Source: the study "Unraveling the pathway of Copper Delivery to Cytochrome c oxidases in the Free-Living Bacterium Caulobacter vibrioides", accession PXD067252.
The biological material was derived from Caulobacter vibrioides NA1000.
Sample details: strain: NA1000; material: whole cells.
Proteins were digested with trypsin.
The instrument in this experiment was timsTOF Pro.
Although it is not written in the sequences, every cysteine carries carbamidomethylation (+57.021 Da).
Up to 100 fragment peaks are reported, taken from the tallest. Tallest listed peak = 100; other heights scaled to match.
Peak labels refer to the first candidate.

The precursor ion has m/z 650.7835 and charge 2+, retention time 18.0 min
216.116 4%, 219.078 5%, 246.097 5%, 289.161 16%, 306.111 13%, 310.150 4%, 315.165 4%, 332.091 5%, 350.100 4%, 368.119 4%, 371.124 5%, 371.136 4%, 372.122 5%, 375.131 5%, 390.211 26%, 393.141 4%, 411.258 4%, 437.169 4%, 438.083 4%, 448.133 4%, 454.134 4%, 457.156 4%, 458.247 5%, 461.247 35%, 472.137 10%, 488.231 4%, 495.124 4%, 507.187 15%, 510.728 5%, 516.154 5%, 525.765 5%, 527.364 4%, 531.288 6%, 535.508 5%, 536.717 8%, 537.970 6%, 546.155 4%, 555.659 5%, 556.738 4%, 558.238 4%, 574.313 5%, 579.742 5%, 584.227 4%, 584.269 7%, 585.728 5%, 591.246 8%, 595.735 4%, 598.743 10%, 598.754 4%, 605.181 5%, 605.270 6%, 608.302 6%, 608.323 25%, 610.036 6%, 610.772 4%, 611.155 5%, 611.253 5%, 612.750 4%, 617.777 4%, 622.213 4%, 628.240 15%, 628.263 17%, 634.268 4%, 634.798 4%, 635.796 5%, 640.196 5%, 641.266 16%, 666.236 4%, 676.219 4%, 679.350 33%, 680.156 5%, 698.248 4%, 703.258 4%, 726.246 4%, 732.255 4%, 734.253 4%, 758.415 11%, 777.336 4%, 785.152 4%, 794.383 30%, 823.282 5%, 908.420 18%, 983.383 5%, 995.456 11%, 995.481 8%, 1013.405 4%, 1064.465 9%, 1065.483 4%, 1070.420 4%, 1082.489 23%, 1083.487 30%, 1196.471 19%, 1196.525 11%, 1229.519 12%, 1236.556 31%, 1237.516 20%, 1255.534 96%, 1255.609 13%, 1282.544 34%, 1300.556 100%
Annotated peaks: b2 219.078, y3 289.161, b3 306.111, b4-18 375.131, y4 390.211, b4 393.141, y5 461.247, b5 507.187, b6-17 605.181, y6 608.323, b6 622.213, b7-17 676.219, y7 679.350, y8 794.383, b8-17 823.282, y9 908.420, y10 995.456, y11-18 1064.465, y11 1082.489, y11+i 1083.487, y12 1229.519, prec 1300.556
ID: AM[Oxidation]SSNDAFATGGR
Reliability: near certain
PTMs: oxidation on M2
Chemical formula: C51H81N17O21S
Calculated mass: 1299.5514 Da
Precursor mass error: +0.8 ppm
Cleavages seen: 10 of 12
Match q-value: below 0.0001
Taxon: Caulobacter vibrioides
Precursor neutral mass: 1299.552 Da
Residues the ladder does not order: G11-R13